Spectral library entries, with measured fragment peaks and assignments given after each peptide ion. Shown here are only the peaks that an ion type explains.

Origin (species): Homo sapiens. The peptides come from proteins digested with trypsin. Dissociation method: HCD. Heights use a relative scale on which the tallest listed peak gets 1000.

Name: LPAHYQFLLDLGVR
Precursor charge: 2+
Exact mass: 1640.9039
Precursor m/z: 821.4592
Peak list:
[110.07,276] immonium H
[120.08,43] immonium F
[175.12,115] y1
[183.15,102] a2
[209.10,84] int AH
[211.14,121] b2
[301.13,93] int HY
[306.16,125] int PAH
[331.21,69] y3
[391.24,216] a4
[419.24,238] b4
[444.29,480] y4
[554.31,137] a5
[559.32,78] y5
[582.30,169] b5
[672.41,98] y6
[680.87,871] y11^2
[710.36,120] b6
[716.39,165] y12^2
[756.40,63] y13-17^2
[764.91,976] y13^2
[785.48,187] y7
[812.45,174] prec-18^2
[812.94,113] prec-17^2
[857.43,96] b7
[932.56,296] y8
[970.52,43] b8
[1060.61,667] y9
[1198.62,180] b10
[1223.67,1000] y10
[1360.73,143] y11
[1431.77,345] y12
//
Confidence: very high

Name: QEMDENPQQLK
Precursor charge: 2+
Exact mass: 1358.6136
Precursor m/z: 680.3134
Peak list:
[129.10,508] y1-18
[130.09,249] y1-17
[147.11,510] y1
[212.10,164] int NP
[226.12,330] int PQ
[230.11,291] a2
[240.10,299] b2-18
[241.08,205] b2-17
[242.15,109] int QL
[245.08,158] int DE
[247.07,210] int MD
[258.11,278] b2
[260.20,256] y2
[354.18,396] int PQQ
[370.24,133] y3-18
[371.14,100] b3-18
[371.23,256] y3-17
[372.12,150] b3-17
[376.12,107] int EMD
[388.25,199] y3
[467.26,143] int PQQL
[486.16,137] b4-18
[487.15,197] b4-17
[499.28,99] y4-17
[596.34,111] y5-17
[613.37,1000] y5
[615.21,140] b5-18
[671.31,234] prec-18^2
[727.41,289] y6
[729.25,390] b6-18
[856.45,150] y7
[971.48,263] y8
[1082.42,129] b9-18
[1102.52,331] y9
//
Confidence: very high

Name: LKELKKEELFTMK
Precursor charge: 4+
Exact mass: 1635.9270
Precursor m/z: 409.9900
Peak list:
[120.08,587] immonium F
[129.10,1000] y1-18
[130.09,234] y1-17
[147.11,394] y1
[221.13,34] int FT-28
[231.12,36] int FT-18
[242.19,134] b2
[249.13,43] int FT
[260.14,48] y2-18
[263.64,64] y4^2
[278.15,287] y2
[353.22,39] b3-18
[371.23,191] b3
[379.20,491] y3
[405.49,91] prec-18^4
[405.74,76] prec-17^4
[422.91,50] y10^3
[490.80,72] b8-18^2
[499.80,237] b8^2
[508.26,97] y4-18
[508.62,123] y12^3
[526.27,281] y4
[556.34,142] b9^2
[639.36,36] y5
[698.39,41] y11^2
//
Confidence: very high